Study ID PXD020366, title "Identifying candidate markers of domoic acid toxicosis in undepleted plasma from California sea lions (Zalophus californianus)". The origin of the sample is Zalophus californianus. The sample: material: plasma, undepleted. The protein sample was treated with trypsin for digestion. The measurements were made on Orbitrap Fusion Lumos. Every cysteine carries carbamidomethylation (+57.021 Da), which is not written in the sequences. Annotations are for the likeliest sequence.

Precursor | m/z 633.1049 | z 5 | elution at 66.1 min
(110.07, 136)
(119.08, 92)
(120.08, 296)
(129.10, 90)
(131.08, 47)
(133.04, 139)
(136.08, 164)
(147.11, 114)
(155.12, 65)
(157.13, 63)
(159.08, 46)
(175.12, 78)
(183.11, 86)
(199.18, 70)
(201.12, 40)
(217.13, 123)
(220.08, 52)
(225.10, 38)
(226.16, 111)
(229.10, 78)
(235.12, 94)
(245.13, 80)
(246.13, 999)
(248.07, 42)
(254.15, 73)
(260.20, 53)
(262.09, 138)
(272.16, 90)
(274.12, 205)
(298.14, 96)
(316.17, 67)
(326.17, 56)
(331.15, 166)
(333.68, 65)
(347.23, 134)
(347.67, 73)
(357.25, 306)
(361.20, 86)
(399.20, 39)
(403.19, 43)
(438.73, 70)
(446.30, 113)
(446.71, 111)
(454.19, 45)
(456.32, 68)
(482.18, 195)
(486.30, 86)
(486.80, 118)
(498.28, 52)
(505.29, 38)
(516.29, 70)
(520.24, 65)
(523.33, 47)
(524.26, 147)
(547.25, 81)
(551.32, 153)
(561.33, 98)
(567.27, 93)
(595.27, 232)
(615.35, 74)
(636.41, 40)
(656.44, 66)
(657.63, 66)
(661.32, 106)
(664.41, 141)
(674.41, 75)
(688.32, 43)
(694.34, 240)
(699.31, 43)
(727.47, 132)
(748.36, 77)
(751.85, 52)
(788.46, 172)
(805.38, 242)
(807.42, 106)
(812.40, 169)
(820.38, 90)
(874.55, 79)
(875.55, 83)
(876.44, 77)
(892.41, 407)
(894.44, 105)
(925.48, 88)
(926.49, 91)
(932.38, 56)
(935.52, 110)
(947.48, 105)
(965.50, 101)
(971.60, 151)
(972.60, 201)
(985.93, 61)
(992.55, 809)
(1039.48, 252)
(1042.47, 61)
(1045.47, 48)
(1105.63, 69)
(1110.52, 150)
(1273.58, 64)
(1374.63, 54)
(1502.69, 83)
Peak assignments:
m/z 110.07: Imm-H
m/z 120.08: Imm-F
m/z 133.04: a1
m/z 136.08: Imm-Y
m/z 175.12: y1
m/z 220.08: a2
m/z 248.07: b2
m/z 254.15: LSA-H2O internal
m/z 272.16: LSA internal
m/z 298.14: b5(2+)
m/z 347.67: b6(2+)
m/z 361.20: y2
m/z 403.19: y6(2+)
m/z 438.73: b8-H2O(2+)
m/z 446.71: y7(2+)
m/z 454.19: a4
m/z 482.18: b4
m/z 520.24: y8(2+)
m/z 524.26: y3
m/z 547.25: y14(3+)
m/z 567.27: a5
m/z 595.27: b5
m/z 657.63: y17(3+)
m/z 661.32: y4
m/z 694.34: b6
m/z 748.36: y5
m/z 751.85: y13(2+)
m/z 805.38: y6
m/z 807.42: b7
m/z 820.38: y14(2+)
m/z 876.44: b8-H2O
m/z 892.41: y7
m/z 947.48: b9-H2O
m/z 965.50: b9
m/z 985.93: y17(2+)
m/z 1039.48: y8
m/z 1042.47: y18(2+)
m/z 1110.52: y9
m/z 1273.58: y10
m/z 1374.63: y11
m/z 1502.69: y13
Proposed sequence: CSPHLVLSALLTDN[+0.9840]HGATYAFSGSHYWR
P(correct): 95%
Modifications: deamidation on N14
Monoisotopic mass: 3160.4825 Da
Precursor error: +1.8 ppm
Intensity explained: 40%
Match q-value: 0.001
Protein match: Hemopexin (HPX, A0A6J2C3G1)
Location: 258-285
Species: Zalophus californianus
Measured neutral mass: 3160.488 Da